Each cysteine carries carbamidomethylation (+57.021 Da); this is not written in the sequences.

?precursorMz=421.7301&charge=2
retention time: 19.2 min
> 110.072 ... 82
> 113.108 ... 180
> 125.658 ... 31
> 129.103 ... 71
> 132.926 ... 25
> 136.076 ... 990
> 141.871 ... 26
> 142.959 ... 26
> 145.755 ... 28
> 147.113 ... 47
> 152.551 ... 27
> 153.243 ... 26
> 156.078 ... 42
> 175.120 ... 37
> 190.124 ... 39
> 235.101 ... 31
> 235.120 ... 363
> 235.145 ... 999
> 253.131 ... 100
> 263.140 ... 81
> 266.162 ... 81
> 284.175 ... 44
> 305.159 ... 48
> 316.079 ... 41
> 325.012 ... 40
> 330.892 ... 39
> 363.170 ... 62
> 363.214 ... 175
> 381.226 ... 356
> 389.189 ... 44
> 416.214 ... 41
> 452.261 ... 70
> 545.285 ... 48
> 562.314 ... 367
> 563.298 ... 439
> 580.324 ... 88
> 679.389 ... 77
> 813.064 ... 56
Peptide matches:
* YVQAPHK (0.99)
Formula: C39H59N11O10
Calculated mass: 841.4446 Da
Precursor mass error: +1.2 ppm
Explained intensity: 74%
Observed mass: 841.446 Da
Fragment matches:
110.07	imm. H
129.10	y1-H2O
136.08	imm. Y
147.11	y1
235.12	internal-PH
235.15	a2
263.14	b2
266.16	y2-H2O
284.18	y2
363.21	y3-H2O
381.23	y3
452.26	y4
563.30	y5-NH3
580.32	y5
679.39	y6

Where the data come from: The material is from Homo sapiens. Peptides were fragmented with HCD.